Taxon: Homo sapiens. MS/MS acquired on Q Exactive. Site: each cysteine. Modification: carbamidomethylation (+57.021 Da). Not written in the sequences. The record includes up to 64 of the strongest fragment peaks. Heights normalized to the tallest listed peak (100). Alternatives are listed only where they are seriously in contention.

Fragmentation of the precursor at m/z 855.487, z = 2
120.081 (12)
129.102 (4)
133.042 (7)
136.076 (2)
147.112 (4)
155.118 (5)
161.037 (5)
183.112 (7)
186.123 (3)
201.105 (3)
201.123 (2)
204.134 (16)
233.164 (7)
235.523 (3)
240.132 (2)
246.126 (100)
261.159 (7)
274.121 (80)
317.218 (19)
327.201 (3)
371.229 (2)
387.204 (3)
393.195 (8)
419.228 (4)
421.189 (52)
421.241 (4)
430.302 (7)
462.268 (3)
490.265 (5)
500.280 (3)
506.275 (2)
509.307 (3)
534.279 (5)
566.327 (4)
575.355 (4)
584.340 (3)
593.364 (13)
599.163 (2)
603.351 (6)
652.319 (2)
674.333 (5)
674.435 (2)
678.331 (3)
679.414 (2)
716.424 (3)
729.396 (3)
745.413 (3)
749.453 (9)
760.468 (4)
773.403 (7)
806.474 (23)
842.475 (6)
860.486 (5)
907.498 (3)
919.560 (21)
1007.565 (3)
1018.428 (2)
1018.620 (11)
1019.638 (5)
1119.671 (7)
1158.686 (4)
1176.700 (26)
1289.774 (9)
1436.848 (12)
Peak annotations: a2 = 246.13, b2 = 274.12, b3 = 421.19, y12 = 1176.70, y8 = 806.47, y9 = 919.56, y3 = 317.22, y2 = 204.13, y5 = 593.36, y14 = 1436.85, immonium F = 120.08, y10 = 1018.62, y7 = 749.45, y13 = 1289.77, a3 = 393.20, y11 = 1119.67, a1 = 133.04, TV-18 internal = 183.11, y4 = 430.30, IF internal = 261.16, b7-18 = 773.40, IF-28 internal = 233.16, b4 = 534.28, y10 isotope = 1019.64, b6-18 = 674.33, y12-18 = 1158.69, y1 = 147.11, y1-18 = 129.10, FLGT internal = 419.23, VLGG internal = 327.20, y2-18 = 186.12, a4 = 506.28, TV internal = 201.12, LGTV internal = 371.23, immonium Y = 136.08
Candidate: CIFLGTVLGGVYILGK, 0.99
PTMs: only the fixed ones
Molecular formula: C81H132N18O20S
Bonds covered: 13 of 15
Source protein: Peroxisomal biogenesis factor 3 (PEX3, P56589)
Position in protein: 16-31
Neutral mass: 1708.959 Da
Order not shown by the fragments: C1-I2, G10-V11